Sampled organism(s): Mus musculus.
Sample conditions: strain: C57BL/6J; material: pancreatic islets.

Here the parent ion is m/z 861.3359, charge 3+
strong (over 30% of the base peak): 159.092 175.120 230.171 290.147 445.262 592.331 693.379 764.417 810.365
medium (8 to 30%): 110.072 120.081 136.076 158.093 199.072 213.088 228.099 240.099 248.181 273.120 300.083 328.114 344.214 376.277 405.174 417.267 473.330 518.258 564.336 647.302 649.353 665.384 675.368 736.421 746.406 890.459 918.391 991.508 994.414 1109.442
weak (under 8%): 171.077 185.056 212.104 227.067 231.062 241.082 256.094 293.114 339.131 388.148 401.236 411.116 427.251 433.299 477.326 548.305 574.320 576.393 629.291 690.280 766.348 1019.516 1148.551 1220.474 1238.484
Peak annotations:
- y1 +R, 175.120
- y2 +D, 290.147
- y3 +D, 405.174
- y4 +I, 518.258
- y5 +E, 647.302
- y6 +Y, 810.365
- b1 +[+229.1629]-N, 344.214
- b2 +T, 445.262
- b3 +F, 592.331
- b4 +T, 693.379
- b5 +A, 764.417
- y1-NH3, 158.093
- y2-NH3, 273.120
- y3-NH3, 388.148
- y5-H2O, 629.291
- y8-H3PO4, 994.414
- y9-H3PO4, 1109.442
- y10-H3PO4, 1238.484
- b2-H2O, 427.251
- b3-H2O, 574.320
- b4-H2O, 675.368
- b5-H2O, 746.406
- b7-H3PO4, 1019.516
- b8-H3PO4, 1148.551
- a2, 417.267
- a3, 564.336
- a4, 665.384
- a5, 736.421
- int. DD, 231.062
- int. YE, 293.114
- imm. F, 120.081
- imm. Y, 136.076
- imm. W, 159.092
- cleaved tag, 230.171
Proposed peptide: [+229.1629]-NTFTAWS[+79.9663]EEDS[+79.9663]DYEIDDR
Probability correct: 99%
Modifications: a TMT 6/10/11-plex tag on the N-terminus, phosphorylation on S7 and phosphorylation on S11
Calculated monoisotopic mass: 2580.9774 Da
Precursor mass error: +3.3 ppm
Intensity explained: 77%
Backbone bonds with an ion: 11 of 17
Residues whose order the peaks leave open: W6-D12